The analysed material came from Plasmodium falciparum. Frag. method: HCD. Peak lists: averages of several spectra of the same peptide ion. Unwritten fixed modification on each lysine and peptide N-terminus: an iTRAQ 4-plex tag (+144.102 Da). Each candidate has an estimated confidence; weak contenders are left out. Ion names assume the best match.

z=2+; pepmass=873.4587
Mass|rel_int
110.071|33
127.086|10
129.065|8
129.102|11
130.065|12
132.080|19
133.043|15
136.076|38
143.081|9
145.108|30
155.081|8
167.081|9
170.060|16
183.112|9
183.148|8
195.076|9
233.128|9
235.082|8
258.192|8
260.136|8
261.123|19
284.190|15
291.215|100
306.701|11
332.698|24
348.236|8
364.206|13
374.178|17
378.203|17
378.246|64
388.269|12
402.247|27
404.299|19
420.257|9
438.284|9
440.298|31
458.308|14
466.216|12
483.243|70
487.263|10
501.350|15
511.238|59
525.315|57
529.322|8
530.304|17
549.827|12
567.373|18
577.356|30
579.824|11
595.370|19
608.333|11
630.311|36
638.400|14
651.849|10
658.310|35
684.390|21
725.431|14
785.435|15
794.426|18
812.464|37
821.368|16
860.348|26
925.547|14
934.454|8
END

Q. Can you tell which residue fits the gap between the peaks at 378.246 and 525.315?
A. A residue mass of 147.068, that of phenylalanine (F), matches the observed gap of 147.069.

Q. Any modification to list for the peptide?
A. None.

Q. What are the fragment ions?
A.
mz,ion
291.215,y1
378.246,y2
525.315,y3
638.400,y4
725.431,y5
812.464,y6
925.547,y7
260.136,b1
374.178,b2
511.238,b3
658.310,b4
821.368,b5
934.454,b6
483.243,a3
630.311,a4
110.071,immonium H
136.076,immonium Y
145.108,tag ion

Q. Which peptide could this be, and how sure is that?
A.
  DNHFYISSIFSK (0.99)

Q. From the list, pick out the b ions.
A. b1, b2, b3, b4, b5 and b6.

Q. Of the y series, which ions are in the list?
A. y1, y2, y3, y4, y5, y6 and y7.

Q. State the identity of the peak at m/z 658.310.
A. The signal at m/z 658.310 corresponds to b4, namely the first 4 residues (DNHF), charge 1+.